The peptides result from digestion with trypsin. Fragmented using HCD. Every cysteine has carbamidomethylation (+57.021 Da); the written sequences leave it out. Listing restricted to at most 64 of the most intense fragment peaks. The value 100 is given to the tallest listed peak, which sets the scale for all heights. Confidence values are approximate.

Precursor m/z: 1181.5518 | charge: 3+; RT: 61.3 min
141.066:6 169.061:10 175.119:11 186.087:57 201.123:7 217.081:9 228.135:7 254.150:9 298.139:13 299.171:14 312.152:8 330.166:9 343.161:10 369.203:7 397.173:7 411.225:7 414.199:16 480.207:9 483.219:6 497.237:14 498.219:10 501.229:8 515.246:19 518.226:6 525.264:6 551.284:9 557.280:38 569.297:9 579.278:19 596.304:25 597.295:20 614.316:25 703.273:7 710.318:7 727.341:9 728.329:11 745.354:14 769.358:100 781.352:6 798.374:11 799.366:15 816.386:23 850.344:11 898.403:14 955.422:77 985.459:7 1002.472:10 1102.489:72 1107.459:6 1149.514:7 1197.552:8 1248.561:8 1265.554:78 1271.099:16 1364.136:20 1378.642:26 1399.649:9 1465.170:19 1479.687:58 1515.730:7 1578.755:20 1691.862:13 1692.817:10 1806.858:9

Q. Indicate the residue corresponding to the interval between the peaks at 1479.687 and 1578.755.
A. Gap 99.068: valine (V), residue mass 99.068.

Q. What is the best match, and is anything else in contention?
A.
  ANIDTVMAWFTEEDLDLVTLYFGEPDSTGHR	firm

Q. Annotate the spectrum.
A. {"175.119": "y1", "369.203": "y3", "557.280": "y5", "769.358": "y7", "898.403": "y8", "955.422": "y9", "1102.489": "y10", "1265.554": "y11", "1378.642": "y12", "1479.687": "y13", "1578.755": "y14", "1806.858": "y16", "1197.552": "y21^2", "1271.099": "y22^2", "1364.136": "y23^2", "1399.649": "y24^2", "1465.170": "y25^2", "186.087": "b2", "299.171": "b3", "414.199": "b4", "515.246": "b5", "614.316": "b6", "745.354": "b7", "816.386": "b8", "1002.472": "b9", "169.061": "b2-NH3", "397.173": "b4-NH3", "497.237": "b5-H2O", "498.219": "b5-NH3", "596.304": "b6-H2O", "727.341": "b7-H2O", "728.329": "b7-NH3", "798.374": "b8-H2O", "799.366": "b8-NH3", "201.123": "TV internal", "217.081": "DT internal", "228.135": "NI internal", "312.152": "IDT-H2O internal", "330.166": "IDT internal", "343.161": "NID internal"}

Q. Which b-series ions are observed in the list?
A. b2, b3, b4, b5, b6, b7, b8 and b9.

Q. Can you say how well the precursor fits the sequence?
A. -0.3 ppm, based on a calculated m/z of 1181.5522.

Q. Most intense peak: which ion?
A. Ion y7 is the peak at m/z 769.358: the last 7 residues (PDSTGHR), charge 1+.

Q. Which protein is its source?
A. Ectonucleotide pyrophosphatase/phosphodiesterase family member 7 (ENPP7, Q6UWV6), residues 174 to 204.